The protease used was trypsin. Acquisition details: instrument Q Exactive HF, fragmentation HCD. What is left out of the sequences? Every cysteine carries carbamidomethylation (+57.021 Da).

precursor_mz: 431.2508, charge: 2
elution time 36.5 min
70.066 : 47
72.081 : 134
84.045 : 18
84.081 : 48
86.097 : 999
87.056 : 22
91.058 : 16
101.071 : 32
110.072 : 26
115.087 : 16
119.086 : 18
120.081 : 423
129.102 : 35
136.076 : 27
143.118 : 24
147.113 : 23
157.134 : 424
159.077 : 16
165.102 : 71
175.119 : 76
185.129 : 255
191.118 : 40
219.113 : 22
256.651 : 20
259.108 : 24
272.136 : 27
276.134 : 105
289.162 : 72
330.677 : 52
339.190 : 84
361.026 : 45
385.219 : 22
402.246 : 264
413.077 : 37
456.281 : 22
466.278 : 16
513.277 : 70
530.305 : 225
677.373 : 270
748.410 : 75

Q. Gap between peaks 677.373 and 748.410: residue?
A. The distance between the peaks is 71.037, which fits the residue mass of alanine (A), 71.037.

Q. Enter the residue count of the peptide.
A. 7 residues in total.

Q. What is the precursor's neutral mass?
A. M = (m/z − 1.00728) × 2 = 860.487 Da.

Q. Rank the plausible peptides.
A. LAFQLNR
Confidence: high

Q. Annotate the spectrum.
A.
ion	m/z
immonium L/I	86.097
a2+	157.134
immonium F	120.081
y5+	677.373
y3+	402.246
b2+	185.129
y4+	530.305
internal FQ	276.134
y5++	339.190
y1+	175.119
y6+	748.410
y2+	289.162
y4-NH3+	513.277
y5-NH3++	330.677
internal AF-CO	191.118
immonium Q	101.071
y2-NH3+	272.136
immonium N	87.056
internal AF	219.113
y3-NH3+	385.219
immonium Q-NH3	84.045

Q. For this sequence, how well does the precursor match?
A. The deviation from the calculated m/z of 431.2507 is +0.2 ppm.